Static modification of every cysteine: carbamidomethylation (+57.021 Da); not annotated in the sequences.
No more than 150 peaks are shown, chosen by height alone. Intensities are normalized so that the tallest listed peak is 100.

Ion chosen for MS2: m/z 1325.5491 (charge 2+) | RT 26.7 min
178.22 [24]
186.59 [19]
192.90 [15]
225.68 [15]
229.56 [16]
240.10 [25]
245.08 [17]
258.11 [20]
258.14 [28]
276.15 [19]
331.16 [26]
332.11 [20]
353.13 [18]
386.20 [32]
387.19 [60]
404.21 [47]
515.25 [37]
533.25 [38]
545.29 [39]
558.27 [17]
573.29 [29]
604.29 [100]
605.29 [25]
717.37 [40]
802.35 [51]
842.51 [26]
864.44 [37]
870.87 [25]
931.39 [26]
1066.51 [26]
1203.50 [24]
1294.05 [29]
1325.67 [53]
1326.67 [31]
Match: KSDEINDEGTNSM(+15.99)M(+15.99)SDFIAEQEK (99%)
Modified residues: oxidation on M13 and oxidation on M14
Calculated mass: 2649.1058 Da
Precursor error: -8.4 ppm
Matched intensity: 73%
Bond coverage: 12 of 22
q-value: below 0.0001
Source protein: Ferritin, Dps family protein (Fjoh_4766, A5FAK1)
Protein positions: 124-146
Observed mass: 2649.084 Da
Residues the ladder does not order: K1-D3, E4-I5, N6-D7, G9-N11, S12-M14, S15-D16, E22-K23
Peak annotations: [(276.15, "y_2+"), (404.21, "y_3+"), (533.25, "y_4+"), (604.29, "y_5+"), (717.37, "y_6+"), (864.44, "y_7+"), (1066.51, "y_9+"), (331.16, "b_3+"), (573.29, "b_5+"), (802.35, "b_7+"), (931.39, "b_8+"), (1203.50, "b_11+"), (258.14, "y_2-H2O+"), (386.20, "y_3-H2O+"), (387.19, "y_3-NH3+"), (515.25, "y_4-H2O+"), (545.29, "a_5+"), (240.10, "int EQ-H2O"), (245.08, "int DE"), (258.11, "int EQ"), (332.11, "int SDE"), (605.29, "y_5+ 13C")]

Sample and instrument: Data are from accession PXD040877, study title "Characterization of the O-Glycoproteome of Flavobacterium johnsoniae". This one is from Flavobacterium johnsoniae UW101. Sample details: strain: UW101; material: soluble fraction; extract: SDS-PAGE gel bands, trypsin digest. Cleaved with trypsin. Recorded on Orbitrap Fusion Lumos.